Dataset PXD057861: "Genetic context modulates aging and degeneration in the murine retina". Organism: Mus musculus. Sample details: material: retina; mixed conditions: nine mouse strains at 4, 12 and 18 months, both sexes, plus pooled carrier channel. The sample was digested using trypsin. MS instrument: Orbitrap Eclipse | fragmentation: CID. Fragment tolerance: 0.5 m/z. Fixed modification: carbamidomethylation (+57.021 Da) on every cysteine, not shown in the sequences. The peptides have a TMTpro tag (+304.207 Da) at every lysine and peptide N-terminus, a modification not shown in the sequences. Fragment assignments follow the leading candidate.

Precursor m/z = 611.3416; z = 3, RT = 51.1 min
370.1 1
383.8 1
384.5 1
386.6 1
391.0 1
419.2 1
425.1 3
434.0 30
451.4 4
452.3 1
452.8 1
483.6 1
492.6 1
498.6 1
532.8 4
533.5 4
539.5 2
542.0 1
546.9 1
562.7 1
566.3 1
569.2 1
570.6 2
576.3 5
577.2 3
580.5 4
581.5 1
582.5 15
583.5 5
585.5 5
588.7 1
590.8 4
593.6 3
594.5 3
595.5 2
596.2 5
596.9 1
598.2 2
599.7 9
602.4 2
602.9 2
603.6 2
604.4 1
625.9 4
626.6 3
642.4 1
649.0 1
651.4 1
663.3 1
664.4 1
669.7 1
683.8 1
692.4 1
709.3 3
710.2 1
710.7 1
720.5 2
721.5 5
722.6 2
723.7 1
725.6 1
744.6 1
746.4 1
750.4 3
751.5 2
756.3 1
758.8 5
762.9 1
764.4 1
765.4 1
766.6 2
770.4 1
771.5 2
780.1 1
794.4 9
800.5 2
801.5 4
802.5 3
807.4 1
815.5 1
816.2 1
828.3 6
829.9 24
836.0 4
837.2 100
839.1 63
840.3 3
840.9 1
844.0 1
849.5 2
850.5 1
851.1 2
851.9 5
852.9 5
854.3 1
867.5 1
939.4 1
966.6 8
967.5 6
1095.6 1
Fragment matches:
y8++: 434.0
y6+: 582.5
y6+ 13C: 583.5
b3+: 596.2
b9++: 625.9
b4+: 709.3
b4+ 13C: 710.2
b13++: 794.4
b14++: 829.9
b6+: 837.2
b7+: 966.6
b7+ 13C: 967.5
Rank 1: SFGLGAEQRPPAAAR
Confidence: 0.99
Modifications: only the fixed ones; Matched intensity: 46%; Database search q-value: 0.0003; Source protein: Activity-dependent neuroprotector homeobox protein (Adnp, Q9Z103); Protein's organism: Mus musculus; Neutral mass: 1831.003 Da